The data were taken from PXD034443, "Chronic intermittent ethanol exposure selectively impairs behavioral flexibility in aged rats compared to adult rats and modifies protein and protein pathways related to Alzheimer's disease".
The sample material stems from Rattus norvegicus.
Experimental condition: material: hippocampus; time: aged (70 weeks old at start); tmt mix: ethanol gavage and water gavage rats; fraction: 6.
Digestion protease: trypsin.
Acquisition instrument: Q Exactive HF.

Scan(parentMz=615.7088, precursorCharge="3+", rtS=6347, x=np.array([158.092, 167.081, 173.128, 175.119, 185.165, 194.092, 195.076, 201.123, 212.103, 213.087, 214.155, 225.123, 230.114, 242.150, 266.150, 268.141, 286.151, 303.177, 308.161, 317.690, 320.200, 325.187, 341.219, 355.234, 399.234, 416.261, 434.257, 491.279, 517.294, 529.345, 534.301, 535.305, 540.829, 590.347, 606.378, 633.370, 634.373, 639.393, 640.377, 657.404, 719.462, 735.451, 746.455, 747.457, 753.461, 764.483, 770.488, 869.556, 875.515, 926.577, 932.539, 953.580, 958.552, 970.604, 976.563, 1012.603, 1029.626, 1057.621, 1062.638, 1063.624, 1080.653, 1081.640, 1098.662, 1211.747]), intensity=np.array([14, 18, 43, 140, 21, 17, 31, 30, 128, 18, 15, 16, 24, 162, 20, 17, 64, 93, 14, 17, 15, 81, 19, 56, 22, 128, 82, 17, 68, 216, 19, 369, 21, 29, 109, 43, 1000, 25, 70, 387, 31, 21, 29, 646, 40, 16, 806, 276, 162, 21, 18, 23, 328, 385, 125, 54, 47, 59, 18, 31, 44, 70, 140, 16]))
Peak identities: 175.119 [y1], 303.177 [y2], 416.261 [y3], 529.345 [y4], 657.404 [y5], 770.488 [y6], 869.556 [y7], 970.604 [y8], 1098.662 [y9], 1211.747 [y10], 606.378 [y10++], 434.257 [b1], 535.305 [b2], 634.373 [b3], 747.457 [b4], 875.515 [b5], 976.563 [b6], 158.092 [y1-NH3], 286.151 [y2-NH3], 399.234 [y3-NH3], 640.377 [y5-NH3], 753.461 [y6-NH3], 953.580 [y8-NH3], 1080.653 [y9-H2O], 1081.640 [y9-NH3], 540.829 [y9-H2O++], 517.294 [b2-H2O], 958.552 [b6-H2O], 1057.621 [b7-H2O], 719.462 [a4], 173.128 [TV-CO internal], 201.123 [TV internal], 212.103 [QT-H2O internal], 214.155 [LQ-CO internal], 230.114 [QT internal], 242.150 [LQ internal], 341.219 [VLQ internal], 355.234 [LQL internal]
Candidate: [TMTpro]-ETVLQTVLQLIQR (confidence 0.99)
Mods: a TMTpro tag on the N-terminus; Formula: C76[13C]7H146N20[15N]2O24; Monoisotopic mass: 1844.1056 Da; Matched intensity: 90%; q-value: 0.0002; From protein: UMP-CMP kinase 2, mitochondrial (Cmpk2, D3ZC63); Precursor neutral mass: 1844.105 Da; Order taken from the database: none